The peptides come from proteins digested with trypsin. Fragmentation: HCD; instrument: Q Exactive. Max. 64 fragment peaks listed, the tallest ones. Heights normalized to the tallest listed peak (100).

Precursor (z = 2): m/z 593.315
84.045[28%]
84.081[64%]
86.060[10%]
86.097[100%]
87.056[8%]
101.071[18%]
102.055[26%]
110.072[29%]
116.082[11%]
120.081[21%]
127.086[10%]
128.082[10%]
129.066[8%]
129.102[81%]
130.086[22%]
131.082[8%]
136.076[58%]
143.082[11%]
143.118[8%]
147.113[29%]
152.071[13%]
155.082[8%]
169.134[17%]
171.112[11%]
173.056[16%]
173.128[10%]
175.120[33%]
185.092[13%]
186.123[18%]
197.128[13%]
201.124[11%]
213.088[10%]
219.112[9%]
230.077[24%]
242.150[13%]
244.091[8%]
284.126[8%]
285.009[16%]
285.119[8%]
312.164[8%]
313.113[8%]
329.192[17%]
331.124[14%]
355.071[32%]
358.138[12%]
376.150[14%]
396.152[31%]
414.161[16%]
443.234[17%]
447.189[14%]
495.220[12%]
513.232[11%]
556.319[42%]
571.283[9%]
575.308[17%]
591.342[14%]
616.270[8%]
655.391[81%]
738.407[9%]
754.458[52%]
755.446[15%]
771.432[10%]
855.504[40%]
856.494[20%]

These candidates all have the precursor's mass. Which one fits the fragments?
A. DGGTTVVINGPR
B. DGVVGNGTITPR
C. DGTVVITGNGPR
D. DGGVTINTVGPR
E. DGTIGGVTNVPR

A, that is, DGGTTVVINGPR.

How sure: 99%
Fragment ions: 86.097 is imm L/I | 87.056 is imm N | 173.056 is b2 | 175.120 is y1 | 230.077 is b3 | 312.164 is y3-NH3 | 313.113 is b4-H2O | 329.192 is y3 | 331.124 is b4 | 414.161 is b5-H2O | 443.234 is y4 | 513.232 is b6-H2O | 556.319 is y5 | 655.391 is y6 | 754.458 is y7 | 855.504 is y8